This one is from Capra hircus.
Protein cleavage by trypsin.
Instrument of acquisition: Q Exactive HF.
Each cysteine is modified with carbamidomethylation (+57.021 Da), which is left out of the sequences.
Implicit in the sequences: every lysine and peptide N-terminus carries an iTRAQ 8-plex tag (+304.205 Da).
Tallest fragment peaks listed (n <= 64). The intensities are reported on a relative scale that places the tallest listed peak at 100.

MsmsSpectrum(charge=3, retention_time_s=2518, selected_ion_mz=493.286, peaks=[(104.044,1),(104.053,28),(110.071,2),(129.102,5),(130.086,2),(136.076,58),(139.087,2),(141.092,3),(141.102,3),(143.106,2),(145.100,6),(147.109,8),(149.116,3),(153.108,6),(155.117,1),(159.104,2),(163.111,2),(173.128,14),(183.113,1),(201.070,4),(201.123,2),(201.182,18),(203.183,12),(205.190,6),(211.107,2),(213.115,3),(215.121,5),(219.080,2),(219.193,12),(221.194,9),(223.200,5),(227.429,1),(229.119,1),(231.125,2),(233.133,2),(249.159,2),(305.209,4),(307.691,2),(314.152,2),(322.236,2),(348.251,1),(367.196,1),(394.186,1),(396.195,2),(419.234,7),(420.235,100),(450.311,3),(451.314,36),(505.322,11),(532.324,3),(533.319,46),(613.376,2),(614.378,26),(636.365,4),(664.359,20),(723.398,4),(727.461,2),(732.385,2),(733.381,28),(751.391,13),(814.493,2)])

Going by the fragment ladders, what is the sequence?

At charge 3+, a precursor m/z of 493.286 gives a neutral mass of 1476.836 Da.

From the C-terminus, the y series, with water plus one proton (19.018) as its origin:
y1 451.314: +432.296 = K(+304.21)
y2 614.378: +163.064 = Y
y3 727.461: +113.083 = L/I
y4 814.493: +87.032 = S
Intact peptide (MH+) less the final y ion: 663.35 = an unread stretch

We read the b series from the N-terminus, starting from a proton (1.007):
b1 420.235: +419.228 = D with the terminal +304.21
b2 533.319: +113.084 = L/I
b3 664.359: +131.040 = M
b4 751.391: +87.032 = S
From the last b ion to the whole peptide (MH+, less water): 708.44 = an unread stretch

The match is the peptide DIMSIYK. Its calculated mass is 1476.847 Da. The mass differences alone cannot distinguish L from I.

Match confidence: 99%
Identified fragments: 104.053: M immonium | 136.076: Y immonium | 173.128: internal SI-CO | 183.113: internal SI-H2O | 201.123: internal SI | 219.080: internal MS | 305.209: tag ion | 307.691: y2^2+ | 420.235: b1 | 451.314: y1 | 505.322: a2 | 533.319: b2 | 614.378: y2 | 636.365: a3 | 664.359: b3 | 723.398: a4 | 727.461: y3 | 733.381: b4-H2O | 751.391: b4 | 814.493: y4